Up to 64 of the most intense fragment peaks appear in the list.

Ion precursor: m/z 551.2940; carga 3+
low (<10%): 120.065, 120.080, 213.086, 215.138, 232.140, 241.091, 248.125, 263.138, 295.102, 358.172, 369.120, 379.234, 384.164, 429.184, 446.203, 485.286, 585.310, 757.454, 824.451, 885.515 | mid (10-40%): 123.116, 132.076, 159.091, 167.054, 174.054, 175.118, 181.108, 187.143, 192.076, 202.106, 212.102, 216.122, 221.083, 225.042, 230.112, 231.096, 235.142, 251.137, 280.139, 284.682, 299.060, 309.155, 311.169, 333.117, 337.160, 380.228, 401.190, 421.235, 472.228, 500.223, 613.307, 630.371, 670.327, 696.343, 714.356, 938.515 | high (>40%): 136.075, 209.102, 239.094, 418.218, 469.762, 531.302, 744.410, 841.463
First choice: AHAGYLTPPNVIWGR (prob. 99%)
Chemical formula: C77H114N22O19 | Precursor error: -1.7 ppm | Explained intensity: 63% | Bond coverage: 13 of 14 | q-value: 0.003 | Measured neutral mass: 1650.860 Da | Specificity: one end was not made by the enzyme | Order not shown by the fragments: A1-H2
What each peak is:
y7 841.463
b2 209.102
y8^2+ 469.762
y4 531.302
y3 418.218
y6 744.410
Y immonium 136.075
b5 500.223
b7-18 696.343
internal PN 212.102
y5 630.371
b6 613.307
internal PNV 311.169
b3 280.139
a5 472.228
y8 938.515
y7^2+ 421.235
b7 714.356
y1 175.118
b4 337.160
internal PPN 309.155
internal LT-28 187.143
y3-17 401.190
W immonium 159.091
a2 181.108
a6 585.310
y2 232.140
internal HAGY 429.184
internal LT 215.138

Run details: Proteolytic enzyme: trypsin. Fragmentation | HCD.